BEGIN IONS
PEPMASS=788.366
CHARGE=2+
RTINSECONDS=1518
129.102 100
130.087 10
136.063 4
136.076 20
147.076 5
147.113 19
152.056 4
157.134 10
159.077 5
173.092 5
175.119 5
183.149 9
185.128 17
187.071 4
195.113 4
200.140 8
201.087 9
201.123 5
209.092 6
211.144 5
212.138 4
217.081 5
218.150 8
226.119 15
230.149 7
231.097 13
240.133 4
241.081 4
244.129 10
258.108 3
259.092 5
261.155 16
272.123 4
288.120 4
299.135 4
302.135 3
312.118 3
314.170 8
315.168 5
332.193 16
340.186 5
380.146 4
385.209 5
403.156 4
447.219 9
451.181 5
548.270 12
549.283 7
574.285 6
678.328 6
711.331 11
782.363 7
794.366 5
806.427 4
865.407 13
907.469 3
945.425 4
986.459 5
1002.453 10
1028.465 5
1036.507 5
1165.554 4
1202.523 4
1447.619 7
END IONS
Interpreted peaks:
  147.113 y1 +K
  261.155 y2 +N
  332.193 y3 +A
  447.219 y4 +D
  548.270 y5 +T
  711.331 y6 +Y
  782.363 y7 +A
  945.425 y8 +Y
  1002.453 y9 +G
  1202.523 y11 +AE
  1447.619 y14 +TGS
  230.149 b2 +KT
  574.285 b6
  794.366 b8 +GY
  865.407 b9 +A
  1028.465 b10 +Y
  129.102 y1-H2O
  130.087 y1-NH3
  244.129 y2-NH3
  315.168 y3-NH3
  212.138 b2-H2O
  258.108 internal AEG
  288.120 internal SAE
  380.146 internal YTD
  451.181 internal AYTD
  136.076 immonium Y
Putative peptide: KTGSAEGYAYTDANK
Reliability: 99%
Mods: none; Chemical formula: C67H102N18O26; Theoretical neutral mass: 1574.7213 Da; Intensity explained: 58%
Likely co-fragmented peptide: EEAKKEEAAPIEETKETTEAK, charge 3, m/z 787.73; its peaks: y2 218.150, b2 259.092, y6 678.328, y7 806.427, y8 907.469, y9 1036.507, y10 1165.554

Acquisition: Experimental condition: material: conidial surface peptides (trypsin shaving); medium: potato dextrose agar. The digesting enzyme was trypsin. Analysis was carried out on Q Exactive HF.